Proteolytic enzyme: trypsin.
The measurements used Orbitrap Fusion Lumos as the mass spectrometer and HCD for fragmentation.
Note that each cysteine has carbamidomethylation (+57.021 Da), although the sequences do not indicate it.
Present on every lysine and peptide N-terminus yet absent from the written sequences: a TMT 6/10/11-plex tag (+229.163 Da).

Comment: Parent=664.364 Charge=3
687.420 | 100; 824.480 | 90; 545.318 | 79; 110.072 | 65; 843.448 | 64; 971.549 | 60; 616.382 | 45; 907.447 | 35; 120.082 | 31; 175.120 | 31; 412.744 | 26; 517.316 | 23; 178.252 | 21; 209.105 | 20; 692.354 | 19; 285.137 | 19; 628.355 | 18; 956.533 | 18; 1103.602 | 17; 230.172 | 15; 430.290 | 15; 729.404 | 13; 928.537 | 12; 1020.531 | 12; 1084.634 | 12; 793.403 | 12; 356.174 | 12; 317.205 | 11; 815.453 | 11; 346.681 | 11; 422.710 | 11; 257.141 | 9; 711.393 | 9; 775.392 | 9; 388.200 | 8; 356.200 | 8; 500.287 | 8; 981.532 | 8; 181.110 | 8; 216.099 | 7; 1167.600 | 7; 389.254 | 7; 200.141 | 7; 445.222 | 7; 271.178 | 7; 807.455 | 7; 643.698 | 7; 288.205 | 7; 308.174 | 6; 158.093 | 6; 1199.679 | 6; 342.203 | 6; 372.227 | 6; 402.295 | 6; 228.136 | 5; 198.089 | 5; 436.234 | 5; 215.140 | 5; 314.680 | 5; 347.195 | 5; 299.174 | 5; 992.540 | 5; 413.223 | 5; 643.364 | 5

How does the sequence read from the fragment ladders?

The 3+ precursor at m/z 664.364 corresponds to a neutral mass of 1990.070 Da.

Take water plus a proton (19.018) as the start and read the y series from the C-terminus:
y1 175.120: +156.102 = R
y2 288.205: +113.085 = L/I
y3 389.254: +101.049 = T
y4 517.316: +128.062 = Q
y5 616.382: +99.066 = V
y6 687.420: +71.038 = A
y7 824.480: +137.060 = H
y8 971.549: +147.069 = F
y9 1084.634: +113.085 = L/I
Beyond the last y ion, up to the whole peptide (MH+): 906.44 = residues not identified by this step

The b series goes from the N-terminus, and its starting value is a proton (1.007):
b1 317.205: +316.198 = S with the terminal +229.16
b2 430.290: +113.085 = L/I
b3 545.318: +115.028 = D
b4 692.354: +147.036 = M(+15.99)
b5 793.403: +101.049 = T
b6 907.447: +114.044 = N
b7 1020.531: +113.084 = L/I
b8 1167.600: +147.069 = F

The spectrum matches SLDM[Oxidation]TNIFHAVQTIR, whose calculated mass is 1990.051 Da. Telling L from I takes more than these masses.

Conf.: secure, 99%
Fragment assignments:
110.072  imm H
120.082  imm F
158.093  y(1)-NH3
175.120  y(1)
181.110  int(HA-CO)
198.089  int(TN-H2O)
200.141  int(NI-CO)
209.105  int(HA)
215.140  int(TI)
216.099  int(TN)
228.136  int(NI)
230.172  tag ion
257.141  int(FH-CO)
271.178  y(2)-NH3
285.137  int(FH)
288.205  y(2)
299.174  int(AVQ)
308.174  int(HAV)
317.205  b(1)
356.174  int(FHA)
372.227  y(3)-NH3
389.254  y(3)
402.295  a(2)
412.744  y(7)++
430.290  b(2)
436.234  int(HAVQ)
500.287  y(4)-NH3
517.316  y(4)
545.318  b(3)
616.382  y(5)
628.355  b(4)-CH4SO
687.420  y(6)
692.354  b(4)
729.404  b(5)-CH4SO
775.392  b(5)-H2O
793.403  b(5)
807.455  y(7)-NH3
824.480  y(7)
843.448  b(6)-CH4SO
907.447  b(6)
956.533  b(7)-CH4SO
971.549  y(8)
992.540  a(7)
1020.531  b(7)
1084.634  y(9)
1103.602  b(8)-CH4SO
1167.600  b(8)